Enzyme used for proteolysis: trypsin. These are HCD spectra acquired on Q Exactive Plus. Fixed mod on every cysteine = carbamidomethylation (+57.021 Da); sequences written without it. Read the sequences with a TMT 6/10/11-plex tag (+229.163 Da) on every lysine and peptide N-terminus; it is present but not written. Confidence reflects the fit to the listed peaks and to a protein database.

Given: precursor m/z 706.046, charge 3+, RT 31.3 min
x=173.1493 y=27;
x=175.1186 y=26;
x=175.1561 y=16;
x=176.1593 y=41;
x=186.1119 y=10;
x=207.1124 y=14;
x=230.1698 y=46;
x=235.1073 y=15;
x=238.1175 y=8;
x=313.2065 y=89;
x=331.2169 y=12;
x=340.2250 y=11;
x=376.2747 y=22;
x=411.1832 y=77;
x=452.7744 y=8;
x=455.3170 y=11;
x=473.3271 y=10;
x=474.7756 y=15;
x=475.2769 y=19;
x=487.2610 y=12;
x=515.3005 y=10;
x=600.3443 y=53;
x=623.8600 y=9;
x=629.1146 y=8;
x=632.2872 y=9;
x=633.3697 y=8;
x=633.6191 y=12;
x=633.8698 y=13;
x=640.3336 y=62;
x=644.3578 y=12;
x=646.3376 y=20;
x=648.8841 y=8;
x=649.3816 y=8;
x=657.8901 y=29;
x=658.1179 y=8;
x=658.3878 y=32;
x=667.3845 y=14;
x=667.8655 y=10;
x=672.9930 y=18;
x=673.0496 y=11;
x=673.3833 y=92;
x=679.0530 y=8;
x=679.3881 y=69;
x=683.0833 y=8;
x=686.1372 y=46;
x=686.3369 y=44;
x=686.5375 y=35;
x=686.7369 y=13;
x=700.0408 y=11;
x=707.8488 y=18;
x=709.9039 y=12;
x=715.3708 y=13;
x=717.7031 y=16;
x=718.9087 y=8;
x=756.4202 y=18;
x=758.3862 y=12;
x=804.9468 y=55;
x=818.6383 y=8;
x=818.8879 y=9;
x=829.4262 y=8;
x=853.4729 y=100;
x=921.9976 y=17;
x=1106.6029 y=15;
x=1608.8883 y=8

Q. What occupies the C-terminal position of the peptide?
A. R, arginine.

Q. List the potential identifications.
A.
* T[Phospho]PPPINKDDLPSQR [confident]

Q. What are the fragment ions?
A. {"175.1186": "y1", "230.1698": "whole tag", "411.1832": "b1", "487.2610": "y4", "600.3443": "y5", "673.3833": "precursor-H3PO4^3+", "700.0408": "precursor-H2O^3+", "709.9039": "b9-H3PO4^2+", "715.3708": "y6", "756.4202": "y11^2+", "804.9468": "y12^2+", "853.4729": "y13^2+", "1608.8883": "y12"}

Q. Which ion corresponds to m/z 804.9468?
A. m/z 804.9468 is assigned as y12^2+, that is, the last 12 residues (PPINKDDLPSQR), charge 2+.

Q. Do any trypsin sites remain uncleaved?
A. The number of missed sites is 1: after K7.

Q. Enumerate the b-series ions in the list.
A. b1.

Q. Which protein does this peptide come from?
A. Zinc finger CCCH domain-containing protein 13 isoform X1 (zc3h13, A0AC58J6R4), residues 1138 to 1151.